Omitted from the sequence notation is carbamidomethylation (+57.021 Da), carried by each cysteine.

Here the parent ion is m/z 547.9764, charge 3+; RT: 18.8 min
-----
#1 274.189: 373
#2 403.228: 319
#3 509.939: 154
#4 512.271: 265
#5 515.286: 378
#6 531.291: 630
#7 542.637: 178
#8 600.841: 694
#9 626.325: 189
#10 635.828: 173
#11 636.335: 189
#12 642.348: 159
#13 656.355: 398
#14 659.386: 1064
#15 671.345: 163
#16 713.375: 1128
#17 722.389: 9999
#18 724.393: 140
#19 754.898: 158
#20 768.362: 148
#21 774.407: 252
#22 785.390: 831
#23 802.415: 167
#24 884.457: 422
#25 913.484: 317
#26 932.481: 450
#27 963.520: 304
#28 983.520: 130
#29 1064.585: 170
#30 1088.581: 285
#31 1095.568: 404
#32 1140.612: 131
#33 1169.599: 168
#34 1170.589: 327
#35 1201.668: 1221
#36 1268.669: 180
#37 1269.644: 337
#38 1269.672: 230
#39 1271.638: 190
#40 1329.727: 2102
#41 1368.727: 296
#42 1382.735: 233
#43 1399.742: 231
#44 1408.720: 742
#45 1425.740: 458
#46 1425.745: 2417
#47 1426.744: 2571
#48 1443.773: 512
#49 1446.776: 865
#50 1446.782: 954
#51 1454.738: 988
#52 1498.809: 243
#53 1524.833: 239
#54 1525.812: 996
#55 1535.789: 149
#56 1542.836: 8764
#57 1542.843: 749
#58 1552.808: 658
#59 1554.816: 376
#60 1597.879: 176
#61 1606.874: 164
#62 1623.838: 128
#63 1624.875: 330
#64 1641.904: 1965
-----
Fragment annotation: 722.389 (y12^2), 1542.836 (y13), 1426.744 (y12-17), 1425.745 (y12-18), 1329.727 (y11), 1641.904 (precursor), 1201.668 (y10), 713.375 (y12-18^2), 659.386 (y5), 1525.812 (y13-17), 531.291 (y4), 1443.773 (y12), 932.481 (y8), 656.355 (y11-18^2), 274.189 (y2), 403.228 (y3), 1368.727 (b12), 1088.581 (y9), 774.407 (y6), 1524.833 (y13-18), 983.520 (b9)
Best match: VVNQIRGTN(+0.98)KQEVR
Confidence in the match: 98%
Chemical formula: C68H120N24O23
Precursor error: +7.0 ppm
Intensity explained: 71%
Source protein: T9SS C-terminal target domain-containing protein (D1632_04965, A0A3M7LFJ5)
Protein's organism: Chryseobacterium nematophagum

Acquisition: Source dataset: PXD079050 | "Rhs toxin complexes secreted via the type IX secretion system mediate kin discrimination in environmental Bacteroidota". This one is from Chryseobacterium nematophagum. The study asks how Rhs toxin complexes (RtnA, RtnB, RtnC) of Chryseobacterium nematophagum are secreted and whether secretion depends on the type IX secretion system. Culture supernatant proteins (secretomes) from wild type and a T9SS mutant were compared by label-free proteomics, three replicates each. Conditions of this sample: material: culture supernatant (secreted proteins); genotype: wild type; time: overnight culture; extract: TCA precipitation. Enzymatic digestion was performed using trypsin. Data were collected on timsTOF HT.